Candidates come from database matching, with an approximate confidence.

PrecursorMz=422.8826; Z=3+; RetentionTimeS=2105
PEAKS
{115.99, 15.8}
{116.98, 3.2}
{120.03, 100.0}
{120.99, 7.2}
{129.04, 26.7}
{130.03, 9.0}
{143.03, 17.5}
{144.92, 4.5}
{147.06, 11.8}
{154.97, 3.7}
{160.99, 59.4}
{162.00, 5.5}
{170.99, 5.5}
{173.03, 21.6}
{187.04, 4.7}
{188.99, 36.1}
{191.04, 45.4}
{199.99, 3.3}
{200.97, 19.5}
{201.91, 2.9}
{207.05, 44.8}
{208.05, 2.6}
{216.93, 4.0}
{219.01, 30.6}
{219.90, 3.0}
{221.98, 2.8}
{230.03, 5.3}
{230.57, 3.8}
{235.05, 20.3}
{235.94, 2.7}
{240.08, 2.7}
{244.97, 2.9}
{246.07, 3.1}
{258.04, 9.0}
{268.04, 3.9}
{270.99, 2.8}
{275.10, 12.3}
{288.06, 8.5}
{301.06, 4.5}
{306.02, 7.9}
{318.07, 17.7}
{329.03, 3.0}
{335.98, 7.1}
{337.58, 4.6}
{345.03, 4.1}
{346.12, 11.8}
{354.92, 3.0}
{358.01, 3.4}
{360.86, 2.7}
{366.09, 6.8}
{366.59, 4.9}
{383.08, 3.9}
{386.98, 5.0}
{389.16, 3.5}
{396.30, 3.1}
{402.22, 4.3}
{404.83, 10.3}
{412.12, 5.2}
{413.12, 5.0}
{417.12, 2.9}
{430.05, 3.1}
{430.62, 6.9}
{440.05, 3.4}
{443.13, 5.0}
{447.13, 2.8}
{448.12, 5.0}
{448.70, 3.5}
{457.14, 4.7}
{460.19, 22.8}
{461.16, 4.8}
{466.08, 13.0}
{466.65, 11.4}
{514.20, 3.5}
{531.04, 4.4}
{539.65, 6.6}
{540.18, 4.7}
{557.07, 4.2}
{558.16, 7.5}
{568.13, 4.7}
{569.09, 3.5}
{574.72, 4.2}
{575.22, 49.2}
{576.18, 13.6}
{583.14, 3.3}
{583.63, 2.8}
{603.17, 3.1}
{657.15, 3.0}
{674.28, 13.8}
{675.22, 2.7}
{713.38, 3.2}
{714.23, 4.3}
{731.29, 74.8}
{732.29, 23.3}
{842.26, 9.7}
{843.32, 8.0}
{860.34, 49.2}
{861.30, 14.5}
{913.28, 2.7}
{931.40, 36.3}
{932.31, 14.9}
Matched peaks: 147.06 y1, 275.10 y2, 346.12 y3, 460.19 y4, 575.22 y5, 674.28 y6, 731.29 y7, 366.09 y7^2+, 860.34 y8, 430.62 y8^2+, 931.40 y9, 466.08 y9^2+, 539.65 y10^2+, 188.99 b2, 335.98 b3, 129.04 y1-H2O, 258.04 y2-NH3, 170.99 b2-H2O, 318.07 b3-H2O, 160.99 a2, 288.06 y5^2+ or b6-H2O^2+, 120.03 imm F, 576.18 y5 13C, 675.22 y6 13C, 732.29 y7 13C, 861.30 y8 13C, 932.31 y9 13C
Possible sequences:
* TSFAEGVDNAKK: 99%
Mods: none
Formula: C54H87N15O20
Organism: Cupriavidus necator
Measured neutral mass: 1265.626 Da
Order not shown by the fragments: T1-S2

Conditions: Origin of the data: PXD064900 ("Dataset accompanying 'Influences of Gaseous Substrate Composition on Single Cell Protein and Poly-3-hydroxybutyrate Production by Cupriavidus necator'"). This one is from Cupriavidus necator H16. Conditions of this sample: strain: H16 (ATCC 17699); material: cell pellet; medium: defined minimal medium DSM 55 modified. The digesting enzyme was trypsin. Mass spectrometer used: Orbitrap Fusion Lumos. Fragment m/z values are accurate only to about 0.5.